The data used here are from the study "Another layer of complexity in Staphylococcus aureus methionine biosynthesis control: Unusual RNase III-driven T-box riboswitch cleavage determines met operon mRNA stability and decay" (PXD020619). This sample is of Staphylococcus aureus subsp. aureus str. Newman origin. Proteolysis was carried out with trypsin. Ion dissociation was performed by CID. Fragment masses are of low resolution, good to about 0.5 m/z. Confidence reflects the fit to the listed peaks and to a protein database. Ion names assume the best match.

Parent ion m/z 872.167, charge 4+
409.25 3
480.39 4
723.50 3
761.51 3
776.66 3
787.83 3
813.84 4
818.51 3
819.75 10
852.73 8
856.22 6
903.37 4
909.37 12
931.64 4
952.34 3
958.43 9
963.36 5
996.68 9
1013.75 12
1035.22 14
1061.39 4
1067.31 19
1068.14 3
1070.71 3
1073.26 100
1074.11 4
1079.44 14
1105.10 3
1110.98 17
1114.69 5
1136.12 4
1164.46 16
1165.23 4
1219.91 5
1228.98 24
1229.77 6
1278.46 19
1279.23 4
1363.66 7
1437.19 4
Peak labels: y3 409.25, y4 480.39, y6 723.50, y15(2+) 856.22, y18(2+) 1013.75, y19(2+) 1079.44, y21(3+) 776.66, y22(2+) 1228.98, y22(3+) 819.75, y23(2+) 1278.46, y25(3+) 909.37, y26(3+) 958.43, y27(3+) 996.68, y28(3+) 1035.22, y29(3+) 1073.26, y30(3+) 1110.98, b6 761.51, b7 818.51, b8 931.64, y29-17(3+) or y29-18(3+) 1067.31, y10-17 or y21(2+) 1164.46
Candidate: (+57.02)-VLNDDFGLVEGLMTTIHAYTGDQNTQDAPHR
Posterior probability: 0.80
Other contenders: something unlisted (prob. 0.20)